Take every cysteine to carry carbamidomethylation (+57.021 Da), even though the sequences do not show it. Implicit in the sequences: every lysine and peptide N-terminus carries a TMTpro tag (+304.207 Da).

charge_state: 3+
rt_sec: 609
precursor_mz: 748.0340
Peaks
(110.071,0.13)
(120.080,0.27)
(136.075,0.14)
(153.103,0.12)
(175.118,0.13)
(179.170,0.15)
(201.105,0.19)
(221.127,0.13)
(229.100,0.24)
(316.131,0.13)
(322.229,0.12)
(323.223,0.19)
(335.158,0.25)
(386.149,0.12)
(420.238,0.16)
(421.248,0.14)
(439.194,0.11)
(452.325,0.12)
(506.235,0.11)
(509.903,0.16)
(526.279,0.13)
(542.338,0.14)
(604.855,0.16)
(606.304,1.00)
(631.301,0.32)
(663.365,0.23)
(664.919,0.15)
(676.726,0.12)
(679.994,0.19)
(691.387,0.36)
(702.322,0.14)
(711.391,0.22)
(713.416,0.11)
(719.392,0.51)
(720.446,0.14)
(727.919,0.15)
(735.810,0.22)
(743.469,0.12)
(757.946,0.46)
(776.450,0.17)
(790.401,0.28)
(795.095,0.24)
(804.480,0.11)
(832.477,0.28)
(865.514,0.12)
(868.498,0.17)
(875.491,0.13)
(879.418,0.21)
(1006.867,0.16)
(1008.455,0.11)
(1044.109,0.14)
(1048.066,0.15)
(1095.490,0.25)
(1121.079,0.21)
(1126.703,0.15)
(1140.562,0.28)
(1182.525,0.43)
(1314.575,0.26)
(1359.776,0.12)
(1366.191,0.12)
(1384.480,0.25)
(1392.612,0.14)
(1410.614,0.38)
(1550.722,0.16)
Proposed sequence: N[Deamidated]GEIIPMSSEFTPETER (99%)
Modifications: deamidation on N1
Molecular formula: C90[13C]7H153N21[15N]2O35S
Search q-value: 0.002
Protein: Protein phosphatase 1H (PPM1H, Q9ULR3)
Protein positions: 296-312
Taxon: Homo sapiens
Order taken from the database: G2-E3, P6-M7, F11-T12, P13-E16
Explained peaks:
120.08 imm. F
175.12 y1+
316.13 int PMS
420.24 b1+
606.30 b3+
631.30 y5+
691.39 a4+
719.39 b4+
804.48 a5+
832.48 b5+
879.42 y7+
1008.46 y8+
1095.49 y9+
1182.53 y10+
1392.61 y12-H2O+
1410.61 y12+

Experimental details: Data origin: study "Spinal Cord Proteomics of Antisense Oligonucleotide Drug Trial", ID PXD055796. Source species: Homo sapiens. Conditions of this sample: run type: fraction series; material: spinal cord tissue; extract: high-pH reversed-phase peptide fraction; fraction: 43. Proteolytic enzyme: trypsin. Run on Orbitrap Astral, fragmented with HCD.